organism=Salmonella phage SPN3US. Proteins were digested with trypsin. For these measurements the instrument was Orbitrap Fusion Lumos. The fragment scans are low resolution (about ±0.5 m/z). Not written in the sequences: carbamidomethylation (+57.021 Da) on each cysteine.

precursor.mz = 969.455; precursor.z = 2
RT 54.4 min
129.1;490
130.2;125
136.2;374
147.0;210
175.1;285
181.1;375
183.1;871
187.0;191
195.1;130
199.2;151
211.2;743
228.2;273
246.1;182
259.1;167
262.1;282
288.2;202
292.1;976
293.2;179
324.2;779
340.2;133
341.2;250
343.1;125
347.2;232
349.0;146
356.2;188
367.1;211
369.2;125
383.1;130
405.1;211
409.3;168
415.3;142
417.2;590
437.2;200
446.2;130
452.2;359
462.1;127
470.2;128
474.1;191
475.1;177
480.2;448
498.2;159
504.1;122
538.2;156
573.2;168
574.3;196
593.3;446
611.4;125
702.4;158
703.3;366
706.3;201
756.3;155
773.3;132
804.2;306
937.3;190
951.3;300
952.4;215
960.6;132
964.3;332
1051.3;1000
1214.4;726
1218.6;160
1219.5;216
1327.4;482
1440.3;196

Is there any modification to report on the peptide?
Nope.

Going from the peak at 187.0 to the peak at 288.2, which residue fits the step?
Peak-to-peak difference 101.2; matches threonine (T), residue mass 101.0.

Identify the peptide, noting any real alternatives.
EGTPIILYSCTGNDNQR
P(correct): 99%
Could also be: none in contention

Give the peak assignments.
imm Y at 136.2, y1 at 175.1, b2 at 187.0, b3 at 288.2, b4-H2O at 367.1, y3 at 417.2, a5 at 470.2, b5-H2O at 480.2, b5 at 498.2, b6-H2O at 593.3, b6 at 611.4, y6 at 703.3, b7-H2O at 706.3, y7 at 804.2, prec-H2O 2+ at 960.6, y8 at 964.3, y9 at 1051.3, y10 at 1214.4, y11 at 1327.4

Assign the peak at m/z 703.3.
The peak at m/z 703.3 is the ion y6, which here means the last 6 residues (GNDNQR), charge 1+.